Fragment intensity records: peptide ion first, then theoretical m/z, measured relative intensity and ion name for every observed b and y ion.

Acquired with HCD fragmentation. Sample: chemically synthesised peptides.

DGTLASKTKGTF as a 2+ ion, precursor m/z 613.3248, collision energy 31
166.086 174 y1+
173.056 87 b2+
267.134 174 y2+
274.103 999 b3+
324.155 43 y3+
387.187 217 b4+
420.235 174 y8++
452.250 174 y4+
458.225 130 b5+
476.777 478 y9++
527.301 217 y10++
530.785 174 b11++
545.257 43 b6+
553.298 217 y5+
555.811 478 y11++
681.393 217 y6+
768.425 825 y7+
774.399 87 b8+
839.462 956 y8+
902.494 87 b9+
952.546 304 y9+
959.516 87 b10+

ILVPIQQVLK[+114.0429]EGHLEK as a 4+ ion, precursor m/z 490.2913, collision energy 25
147.113 40 y1+
227.175 410 b2+
276.155 20 y2+
292.164 10 y5++
326.244 100 b3+
389.239 20 y3+
389.556 10 y9+++
423.297 80 b4+
432.242 10 y10+++
474.928 20 y11+++
477.754 90 y7++
512.623 10 y12+++
526.298 40 y4+
534.296 310 y8++
536.381 90 b5+
544.974 999 y13+++
577.997 609 y14+++
583.320 50 y5+
583.830 170 y9++
647.859 150 y10++
664.439 30 b6+
711.889 110 y11++
712.362 150 y6+
768.431 100 y12++
792.498 40 b7+
816.957 240 y13++
954.500 40 y7+
1067.584 30 y8+

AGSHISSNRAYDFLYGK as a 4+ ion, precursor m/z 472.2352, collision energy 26
129.066 30 b2+
147.113 130 y1+
184.102 30 y3++
204.134 220 y2+
233.624 10 b5++
240.644 20 y4++
314.179 20 y5++
353.157 60 b4+
367.198 539 y3+
420.530 40 b12+++
455.728 30 b9++
466.241 50 b5+
480.282 170 y4+
491.247 50 b10++
557.614 180 y14+++
572.778 40 b11++
586.625 160 y15+++
605.632 999 y16+++
623.814 10 y10++
627.350 70 y5+
630.292 949 b12++
667.330 60 y11++
703.826 549 b13++
710.846 270 y12++
742.377 20 y6+
760.368 40 b14++
767.388 150 y13++

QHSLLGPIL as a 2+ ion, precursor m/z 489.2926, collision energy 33
132.102 200 y1+
245.186 30 y2+
266.125 70 b2+
318.677 30 b6++
342.239 40 y3+
353.157 80 b3+
367.203 70 b7++
399.260 20 y4+
466.241 80 b4+
579.325 80 b5+
636.346 999 b6+
733.399 40 b7+
846.483 40 b8+

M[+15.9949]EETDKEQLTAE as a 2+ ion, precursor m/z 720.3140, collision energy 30
148.060 669 y1+
219.098 999 y2+
277.085 569 b2+
320.145 390 y3+
406.128 410 b3+
433.229 70 y4+
504.203 340 b8++
507.176 110 b4+
560.745 180 b9++
611.269 410 b10++
622.202 170 b5+
646.787 120 b11++
818.425 50 y7+
879.340 140 b7+
933.452 100 y8+
1007.399 380 b8+
1034.500 180 y9+
1120.483 340 b9+
1163.543 230 y10+
1221.530 160 b10+
1292.585 60 y11+

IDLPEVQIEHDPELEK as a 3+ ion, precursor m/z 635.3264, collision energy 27
147.113 20 y1+
229.118 280 b2+
276.155 20 y2+
342.202 70 b3+
389.239 20 y3+
615.335 160 y5+
619.307 20 y10++
668.841 80 y11++
730.362 30 y6+
733.362 70 y12++
781.888 999 y13++
838.430 220 y14++
867.421 40 y7+
895.944 200 y15++
996.463 30 y8+
1109.547 30 y9+
1237.606 20 y10+

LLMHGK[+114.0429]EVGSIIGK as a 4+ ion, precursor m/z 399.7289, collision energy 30
147.113 330 y1+
159.113 60 y3++
204.134 999 y2+
215.655 30 y4++
227.175 210 b2+
317.218 799 y3+
413.567 20 y11+++
430.302 130 y4+
462.242 40 b7++
495.275 60 b4+
511.776 30 b8++
517.334 100 y5+
540.287 30 b9++
552.296 50 b5+
574.356 250 y6+
583.803 30 b10++
619.846 40 y11++
673.424 50 y7+
685.366 40 y12++
794.434 20 b6+
802.467 30 y8+
923.477 50 b7+
1022.545 20 b8+
1166.599 20 b10+

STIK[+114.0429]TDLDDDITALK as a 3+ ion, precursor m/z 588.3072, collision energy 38
147.113 589 y1+
189.087 709 b2+
260.197 609 y2+
302.171 30 b3+
331.234 500 y3+
432.282 999 y4+
544.309 170 b4+
545.366 400 y5+
645.357 30 b5+
660.393 430 y6+
731.375 110 y12++
760.384 90 b6+
775.420 549 y7+
873.468 40 b7+
890.447 669 y8+
1003.531 180 y9+
1118.558 220 y10+
1219.605 320 y11+

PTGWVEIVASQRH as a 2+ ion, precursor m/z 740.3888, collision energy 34
156.077 270 y1+
199.108 310 b2+
256.129 440 b3+
312.178 60 y2+
405.733 10 y7++
440.236 60 y3+
442.208 450 b4+
470.254 20 y8++
519.788 30 y9++
527.268 270 y4+
541.277 210 b5+
598.306 509 y5+
612.828 30 y10++
641.339 50 y11++
662.854 20 b12++
670.320 190 b6+
691.862 40 y12++
697.374 669 y6+
783.404 70 b7+
810.458 500 y7+
882.472 30 b8+
939.501 999 y8+
953.509 20 b9+
1038.569 759 y9+
1224.648 130 y10+
1281.670 290 y11+
1324.701 20 b12+
1382.718 130 y12+